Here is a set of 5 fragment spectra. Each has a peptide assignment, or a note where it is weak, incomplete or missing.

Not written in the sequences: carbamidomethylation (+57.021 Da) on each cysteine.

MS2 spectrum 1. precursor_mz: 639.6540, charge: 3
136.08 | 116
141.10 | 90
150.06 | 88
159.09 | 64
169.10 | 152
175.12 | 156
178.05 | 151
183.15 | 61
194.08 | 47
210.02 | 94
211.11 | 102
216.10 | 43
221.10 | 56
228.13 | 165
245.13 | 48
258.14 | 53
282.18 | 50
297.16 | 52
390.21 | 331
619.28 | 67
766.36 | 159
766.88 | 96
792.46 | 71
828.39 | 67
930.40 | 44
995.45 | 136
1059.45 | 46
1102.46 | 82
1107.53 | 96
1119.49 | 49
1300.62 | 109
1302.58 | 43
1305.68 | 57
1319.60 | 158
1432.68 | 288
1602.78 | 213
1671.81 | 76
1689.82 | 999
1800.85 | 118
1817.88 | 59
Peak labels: no assignments
Assignment: no peptide assigned
Observed mass: 1915.940 Da

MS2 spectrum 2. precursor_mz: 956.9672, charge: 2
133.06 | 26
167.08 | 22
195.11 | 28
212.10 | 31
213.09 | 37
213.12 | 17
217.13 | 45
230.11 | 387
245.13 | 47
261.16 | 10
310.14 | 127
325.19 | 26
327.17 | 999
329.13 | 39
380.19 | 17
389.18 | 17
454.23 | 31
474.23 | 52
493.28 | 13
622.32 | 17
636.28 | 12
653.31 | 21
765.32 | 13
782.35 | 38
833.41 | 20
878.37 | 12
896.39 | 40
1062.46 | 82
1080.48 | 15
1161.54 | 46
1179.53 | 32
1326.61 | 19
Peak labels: 133.06 = y1 +N, 230.11 = y2 +P, 327.17 = y3 +P, 474.23 = y4 +F, 329.13 = b3 +CPA, 653.31 = b6 +PNL, 782.35 = b7 +E, 896.39 = b9 +GG, 1080.48 = b11 +PS, 1326.61 = b13 +VF, 212.10 = y2-H2O, 213.09 = y2-NH3, 310.14 = y3-NH3, 636.28 = b6-NH3, 765.32 = b7-NH3, 878.37 = b9-H2O, 1062.46 = b11-H2O, 1161.54 = b12-H2O, 195.11 = internal PP, 217.13 = internal FP-CO, 245.13 = internal FP, 261.16 = internal FI, 325.19 = internal PNL, 380.19 = internal PAPN, 454.23 = internal PNLE, 493.28 = internal PAPNL
Assignment: CPAPNLEGGPSVFIFPPN
Match confidence: very high
Monoisotopic mass: 1911.9189 Da
Observed mass: 1911.920 Da
Peptide ends: one end was not made by the enzyme

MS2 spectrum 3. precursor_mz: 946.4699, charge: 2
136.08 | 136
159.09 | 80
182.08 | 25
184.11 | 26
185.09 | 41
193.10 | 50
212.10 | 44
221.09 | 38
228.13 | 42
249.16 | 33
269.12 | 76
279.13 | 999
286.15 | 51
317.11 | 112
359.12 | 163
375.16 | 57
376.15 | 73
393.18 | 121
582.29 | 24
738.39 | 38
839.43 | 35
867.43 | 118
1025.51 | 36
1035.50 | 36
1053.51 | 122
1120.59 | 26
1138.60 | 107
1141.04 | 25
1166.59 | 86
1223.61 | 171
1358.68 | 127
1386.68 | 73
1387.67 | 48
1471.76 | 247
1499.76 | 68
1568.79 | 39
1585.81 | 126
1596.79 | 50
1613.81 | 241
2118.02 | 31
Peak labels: 393.18 = y3 +YPN, 839.43 = y7, 1025.51 = y8 +W, 738.39 = b7, 867.43 = b8 +E, 1053.51 = b9 +W, 1166.59 = b10 +I, 1223.61 = b11 +G, 1386.68 = b12 +Y, 1499.76 = b13 +I, 212.10 = y2-H2O, 375.16 = y3-H2O, 376.15 = y3-NH3, 1035.50 = b9-H2O, 1138.60 = a10, 1358.68 = a12, 1471.76 = a13, 136.08 = immonium Y, 159.09 = immonium W
Assignment: QSHGKSLEWIGYIYPN
Match confidence: high
Monoisotopic mass: 1890.9264 Da
Observed mass: 1890.925 Da
Peptide ends: one end was not made by the enzyme

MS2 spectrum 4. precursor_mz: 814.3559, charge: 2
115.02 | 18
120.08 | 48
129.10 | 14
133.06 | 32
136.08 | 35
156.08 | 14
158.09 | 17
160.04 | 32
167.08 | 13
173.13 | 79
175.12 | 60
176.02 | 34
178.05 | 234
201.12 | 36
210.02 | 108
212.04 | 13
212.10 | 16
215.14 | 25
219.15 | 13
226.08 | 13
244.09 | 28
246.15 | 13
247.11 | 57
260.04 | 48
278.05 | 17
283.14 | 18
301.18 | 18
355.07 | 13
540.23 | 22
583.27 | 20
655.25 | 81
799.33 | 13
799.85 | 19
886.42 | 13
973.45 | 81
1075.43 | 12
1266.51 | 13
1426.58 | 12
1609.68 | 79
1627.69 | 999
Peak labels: 175.12 = y1 +R, 246.15 = y2 +A, 886.42 = y7, 973.45 = y8 +S, 201.12 = b2 +SL, 540.23 = b5 +TSE(na), 655.25 = b6 +D, 158.09 = y1-NH3, 173.13 = a2, 1627.69 = precursor, 120.08 = immonium F, 136.08 = immonium Y
Assignment: SLTSEDSAVYFCAR plus a sodium ion in place of a proton (+21.982 Da), site not determined
Match confidence: low
Observed mass: 1626.697 Da

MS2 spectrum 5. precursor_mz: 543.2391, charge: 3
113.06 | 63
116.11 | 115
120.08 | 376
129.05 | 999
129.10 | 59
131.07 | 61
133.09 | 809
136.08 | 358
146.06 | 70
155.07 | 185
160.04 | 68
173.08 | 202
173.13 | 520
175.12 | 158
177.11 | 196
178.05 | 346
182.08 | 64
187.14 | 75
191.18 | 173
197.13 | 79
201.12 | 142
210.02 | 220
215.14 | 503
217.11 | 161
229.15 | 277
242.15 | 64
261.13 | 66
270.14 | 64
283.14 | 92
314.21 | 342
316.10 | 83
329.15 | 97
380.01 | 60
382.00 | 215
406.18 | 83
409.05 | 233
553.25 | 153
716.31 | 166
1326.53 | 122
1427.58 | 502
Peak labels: 175.12 = y1 +R, 406.18 = y3 +CA, 553.25 = y4 +F, 716.31 = y5 +Y, 1326.53 = y11, 1427.58 = y12 +T, 201.12 = b2 +SL, 173.13 = a2, 120.08 = immonium F, 136.08 = immonium Y
Assignment: SLTSEDSAVYFCAR + a sodium ion in place of a proton (+21.982 Da) (site open)
Match confidence: low
Observed mass: 1626.695 Da

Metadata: Species: Mus musculus. Protease used: trypsin. MS used: Q Exactive HF. The peak lists were processed by MaxQuant, which moves fragments of known charge to their 1+ m/z.